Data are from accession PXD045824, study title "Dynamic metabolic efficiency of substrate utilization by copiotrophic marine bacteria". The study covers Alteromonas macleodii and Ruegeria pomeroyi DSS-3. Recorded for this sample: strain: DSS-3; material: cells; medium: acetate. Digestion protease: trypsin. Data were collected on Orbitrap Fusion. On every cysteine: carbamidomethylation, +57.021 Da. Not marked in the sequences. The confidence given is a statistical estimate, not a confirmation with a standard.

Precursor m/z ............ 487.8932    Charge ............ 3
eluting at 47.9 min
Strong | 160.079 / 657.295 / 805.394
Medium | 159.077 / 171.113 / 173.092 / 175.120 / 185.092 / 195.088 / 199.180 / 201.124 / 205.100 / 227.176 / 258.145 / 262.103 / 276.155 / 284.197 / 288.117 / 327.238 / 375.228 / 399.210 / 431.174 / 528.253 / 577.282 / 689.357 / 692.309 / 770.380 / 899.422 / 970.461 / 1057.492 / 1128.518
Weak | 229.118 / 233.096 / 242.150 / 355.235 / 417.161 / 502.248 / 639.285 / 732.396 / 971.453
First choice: MTTASAEIEESHR
How sure: 99%
Close rivals: none in contention
Molecular formula: C58H96N18O24S; Calculated monoisotopic mass: 1460.6566 Da; Explained intensity: 33%; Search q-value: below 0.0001; Source protein: Alkylhydroperoxidase AhpD family core domain protein (SPO3757, Q5LM06); Position in protein: 132-144; Observed mass: 1460.658 Da; Residues the ladder does not order: M1-T2, T3-A4, S11-H12
Peak assignments:
175.120	y1+
205.100	a2+
233.096	b2+
288.117	SAE internal
399.210	y3+
528.253	y4+
639.285	y5-H2O+
657.295	y5+
770.380	y6+
899.422	y7+
970.461	y8+
1057.492	y9+
Probable second peptide in the scan: AVLDSDVEK/2 at m/z 488.25, with b2+ 171.113, y2+ 276.155, b3+ 284.197, y5+ 577.282, y6+ 692.309, y7+ 805.394